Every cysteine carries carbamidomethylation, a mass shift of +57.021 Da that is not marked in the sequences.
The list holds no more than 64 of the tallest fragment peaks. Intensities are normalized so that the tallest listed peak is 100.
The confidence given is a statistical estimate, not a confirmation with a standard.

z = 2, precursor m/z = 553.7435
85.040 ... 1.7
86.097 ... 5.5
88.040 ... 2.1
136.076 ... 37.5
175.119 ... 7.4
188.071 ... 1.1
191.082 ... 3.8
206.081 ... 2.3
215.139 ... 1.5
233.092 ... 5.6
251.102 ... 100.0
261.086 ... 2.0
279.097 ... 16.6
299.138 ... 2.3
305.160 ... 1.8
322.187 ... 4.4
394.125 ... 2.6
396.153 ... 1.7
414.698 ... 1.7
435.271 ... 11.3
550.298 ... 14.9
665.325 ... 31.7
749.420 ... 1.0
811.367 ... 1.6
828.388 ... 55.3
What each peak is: immonium L/I 86.097 | a1 88.040 | immonium Y 136.076 | y1 175.119 | a2 251.102 | b2-H2O 261.086 | b2 279.097 | y2-NH3 305.160 | y2 322.187 | internal-YDD 394.125 | y6++ 414.698 | y3 435.271 | y4 550.298 | y5 665.325 | y6-NH3 811.367 | y6 828.388
Leading candidate: DYYDDLFR
ID confidence: very strong, 99%
Formula: C51H67N11O17
Matched intensity: 93%
Backbone bonds with an ion: 6 of 7
Protein match: Zinc finger protein Rlf (RLF, Q13129)
Protein positions: 1471-1478
Species: Homo sapiens
Measured neutral mass: 1105.472 Da
Order not shown by the fragments: D1-Y2

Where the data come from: Origin (species): Homo sapiens. The study identifies SUMO-2 target proteins whose SUMOylation changes under replication stress in human cells. U2OS cells expressing His10-SUMO-2 were treated with hydroxyurea for 0, 2 or 24 hours, with parental U2OS cells as purification control, in five biological replicates; a site-specific approach mapped SUMO-2 acceptor lysines. The sample: strain: U2OS; treatment: hydroxyurea; time: 24 h; extract: His10-SUMO-2 conjugate purification (denaturing). Digest: trypsin. The technique used to fragment the peptides was HCD.